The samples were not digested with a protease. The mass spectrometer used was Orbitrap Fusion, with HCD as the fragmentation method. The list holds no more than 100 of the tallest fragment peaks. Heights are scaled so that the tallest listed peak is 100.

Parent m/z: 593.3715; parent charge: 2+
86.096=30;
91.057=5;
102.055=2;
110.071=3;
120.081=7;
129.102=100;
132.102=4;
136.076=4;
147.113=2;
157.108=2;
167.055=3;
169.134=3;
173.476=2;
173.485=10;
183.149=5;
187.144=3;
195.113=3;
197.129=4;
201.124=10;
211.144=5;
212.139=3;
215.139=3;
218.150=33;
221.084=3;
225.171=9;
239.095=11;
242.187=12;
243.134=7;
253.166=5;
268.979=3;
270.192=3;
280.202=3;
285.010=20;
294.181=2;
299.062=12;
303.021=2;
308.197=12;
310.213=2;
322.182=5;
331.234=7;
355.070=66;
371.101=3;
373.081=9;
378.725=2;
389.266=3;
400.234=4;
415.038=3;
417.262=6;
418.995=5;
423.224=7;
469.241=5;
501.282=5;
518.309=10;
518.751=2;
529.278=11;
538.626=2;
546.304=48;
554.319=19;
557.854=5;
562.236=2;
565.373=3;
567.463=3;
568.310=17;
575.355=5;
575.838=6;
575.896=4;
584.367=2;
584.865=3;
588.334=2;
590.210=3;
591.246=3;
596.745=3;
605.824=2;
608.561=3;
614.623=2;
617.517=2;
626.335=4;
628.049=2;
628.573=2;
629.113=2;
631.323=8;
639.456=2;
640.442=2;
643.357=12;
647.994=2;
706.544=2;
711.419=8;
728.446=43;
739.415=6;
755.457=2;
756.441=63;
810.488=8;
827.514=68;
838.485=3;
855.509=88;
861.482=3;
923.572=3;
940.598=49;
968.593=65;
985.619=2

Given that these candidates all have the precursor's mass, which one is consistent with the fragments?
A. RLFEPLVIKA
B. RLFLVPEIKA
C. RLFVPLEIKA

Result: A, RLFEPLVIKA. For the b and y ions, the match counts are 12 for A, 6 for B and 6 for C.

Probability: 0.99
Peak identities:
  218.150 y2
  331.234 y3
  640.442 y6
  270.192 b2
  417.262 b3
  546.304 b4
  643.357 b5
  322.182 b5^2+
  756.441 b6
  378.725 b6^2+
  855.509 b7
  968.593 b8
  201.124 y2-NH3
  253.166 b2-NH3
  400.234 b3-NH3
  529.278 b4-NH3
  626.335 b5-NH3
  739.415 b6-NH3
  838.485 b7-NH3
  389.266 a3
  518.309 a4
  728.446 a6
  827.514 a7
  940.598 a8
  584.367 precursor-H2O^2+
  310.213 int PLV
  86.096 Imm-L/I
  102.055 Imm-E
  120.081 Imm-F
  584.865 precursor-H2O^2+ isotope